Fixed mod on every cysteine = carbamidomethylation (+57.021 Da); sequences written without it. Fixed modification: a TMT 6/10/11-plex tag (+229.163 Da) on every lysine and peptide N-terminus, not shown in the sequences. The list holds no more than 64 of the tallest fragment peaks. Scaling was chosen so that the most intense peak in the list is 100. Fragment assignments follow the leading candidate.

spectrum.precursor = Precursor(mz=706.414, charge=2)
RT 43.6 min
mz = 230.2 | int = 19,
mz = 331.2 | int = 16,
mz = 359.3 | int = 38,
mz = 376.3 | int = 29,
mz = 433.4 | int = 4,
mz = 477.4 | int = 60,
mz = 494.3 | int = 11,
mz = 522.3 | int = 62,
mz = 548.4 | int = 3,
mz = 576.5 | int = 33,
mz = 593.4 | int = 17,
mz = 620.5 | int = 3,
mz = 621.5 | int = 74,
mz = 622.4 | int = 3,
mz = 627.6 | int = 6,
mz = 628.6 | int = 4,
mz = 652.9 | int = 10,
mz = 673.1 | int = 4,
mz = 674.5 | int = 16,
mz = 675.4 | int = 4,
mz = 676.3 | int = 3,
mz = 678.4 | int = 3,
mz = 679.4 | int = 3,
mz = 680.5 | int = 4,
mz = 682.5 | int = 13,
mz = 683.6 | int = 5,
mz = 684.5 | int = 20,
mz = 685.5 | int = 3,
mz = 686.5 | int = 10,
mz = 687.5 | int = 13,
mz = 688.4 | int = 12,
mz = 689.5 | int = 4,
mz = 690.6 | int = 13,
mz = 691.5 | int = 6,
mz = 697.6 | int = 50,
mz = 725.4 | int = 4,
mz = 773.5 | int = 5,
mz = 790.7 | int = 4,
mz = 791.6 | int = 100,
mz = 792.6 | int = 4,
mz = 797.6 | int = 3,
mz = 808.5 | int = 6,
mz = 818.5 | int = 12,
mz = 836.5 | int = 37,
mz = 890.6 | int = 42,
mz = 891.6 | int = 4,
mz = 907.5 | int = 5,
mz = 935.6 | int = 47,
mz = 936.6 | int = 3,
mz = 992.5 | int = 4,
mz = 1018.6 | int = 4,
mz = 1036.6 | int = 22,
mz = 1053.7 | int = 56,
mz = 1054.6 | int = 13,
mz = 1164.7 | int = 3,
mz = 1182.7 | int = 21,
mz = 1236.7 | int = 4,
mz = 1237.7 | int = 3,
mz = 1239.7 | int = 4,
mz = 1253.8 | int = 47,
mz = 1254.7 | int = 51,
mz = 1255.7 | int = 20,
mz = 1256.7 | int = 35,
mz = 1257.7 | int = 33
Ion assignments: 376.3 y1, 477.4 y2, 576.5 y3, 791.6 y5, 890.6 y6, 1053.7 y7, 359.3 b1, 522.3 b2, 621.5 b3, 836.5 b5, 935.6 b6, 1036.6 b7, 686.5 y4-H2O, 687.5 y4-NH3, 773.5 y5-H2O, 818.5 b5-H2O, 1018.6 b7-H2O, 331.2 a1, 494.3 a2, 593.4 a3, 680.5 a4, 808.5 a5, 907.5 a6, 697.6 parent-H2O 2+, 622.4 b3 M+1, 792.6 y5 M+1, 891.6 y6 M+1, 936.6 b6 M+1, 1054.6 y7 M+1
Best hit: EYVSQVTK
Probability correct: 0.99
Also possible: none in contention
PTMs: only the fixed ones
Explained intensity: 67%
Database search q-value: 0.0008
Protein match: Ubiquitin carboxyl-terminal hydrolase 38 (USP38, Q8NB14)
Position in protein: 190-197
Protein's organism: Homo sapiens

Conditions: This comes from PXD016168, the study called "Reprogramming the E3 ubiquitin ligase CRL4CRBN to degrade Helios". The origin of the sample is Homo sapiens. The sample: run type: fraction series; strain: Jurkat; material: cells; health: T-cell acute lymphoblastic leukemia cell line; time: 4 hours; tmt channels: vehicle (DMSO) x3, ALV1 1 µM, ALV2 1 µM; fraction: 10. Protease used: trypsin. Acquired on Orbitrap Fusion Lumos with CID. Fragment masses are of low resolution, good to about 0.5 m/z.